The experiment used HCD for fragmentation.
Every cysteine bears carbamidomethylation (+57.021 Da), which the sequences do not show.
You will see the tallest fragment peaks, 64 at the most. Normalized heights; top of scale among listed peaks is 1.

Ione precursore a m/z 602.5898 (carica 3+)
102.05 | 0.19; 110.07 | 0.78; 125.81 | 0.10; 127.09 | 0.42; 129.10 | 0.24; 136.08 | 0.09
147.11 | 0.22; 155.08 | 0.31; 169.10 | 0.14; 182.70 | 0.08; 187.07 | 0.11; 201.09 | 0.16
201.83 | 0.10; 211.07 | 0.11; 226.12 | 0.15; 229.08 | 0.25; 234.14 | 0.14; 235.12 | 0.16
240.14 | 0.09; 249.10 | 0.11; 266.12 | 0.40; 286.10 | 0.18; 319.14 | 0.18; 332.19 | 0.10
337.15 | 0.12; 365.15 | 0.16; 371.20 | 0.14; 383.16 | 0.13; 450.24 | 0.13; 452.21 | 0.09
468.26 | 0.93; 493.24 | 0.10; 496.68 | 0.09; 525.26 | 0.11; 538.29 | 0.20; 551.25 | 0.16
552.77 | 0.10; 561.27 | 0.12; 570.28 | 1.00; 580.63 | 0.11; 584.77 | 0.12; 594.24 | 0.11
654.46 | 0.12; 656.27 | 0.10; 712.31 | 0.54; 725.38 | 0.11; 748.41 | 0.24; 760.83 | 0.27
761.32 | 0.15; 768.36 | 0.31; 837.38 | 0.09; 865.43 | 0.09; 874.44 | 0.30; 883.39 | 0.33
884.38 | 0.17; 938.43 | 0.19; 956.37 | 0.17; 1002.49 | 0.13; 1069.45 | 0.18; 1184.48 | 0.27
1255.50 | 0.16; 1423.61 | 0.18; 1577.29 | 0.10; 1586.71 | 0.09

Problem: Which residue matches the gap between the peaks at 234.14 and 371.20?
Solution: Gap 137.06: histidine (H), residue mass 137.06.

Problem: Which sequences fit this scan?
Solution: [+42.0106]-ADGPPAADGEDGQDPHSK
Assignment confidence: high, 99%

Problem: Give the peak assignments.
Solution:
  102.05 E immonium
  110.07 H immonium
  127.09 GP-CO internal
  129.10 y1-H2O
  147.11 y1
  155.08 GP internal
  169.10 PA internal
  187.07 AD internal
  201.09 a2
  211.07 b2-H2O
  226.12 y4-NH3++
  229.08 b2
  234.14 y2
  235.12 PH internal
  286.10 b3
  365.15 b4-H2O
  371.20 y3
  383.16 b4
  450.24 y4-H2O
  452.21 PPAAD internal
  468.26 y4
  551.25 b6
  712.31 y14++
  760.83 y15++
  768.36 y7
  883.39 y8
  1069.45 y10
  1184.48 y11
  1255.50 y12
  1423.61 y14

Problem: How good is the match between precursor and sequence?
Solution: Theory gives m/z 602.5906; the error is then -1.3 ppm.

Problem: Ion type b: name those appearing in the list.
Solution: b2, b3, b4 and b6.

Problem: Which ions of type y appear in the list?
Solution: y1, y2, y3, y4, y7, y8, y10, y11, y12, y14 and y15.

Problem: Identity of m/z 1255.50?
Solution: m/z 1255.50: y12, the last 12 residues (ADGEDGQDPHSK), charge 1+.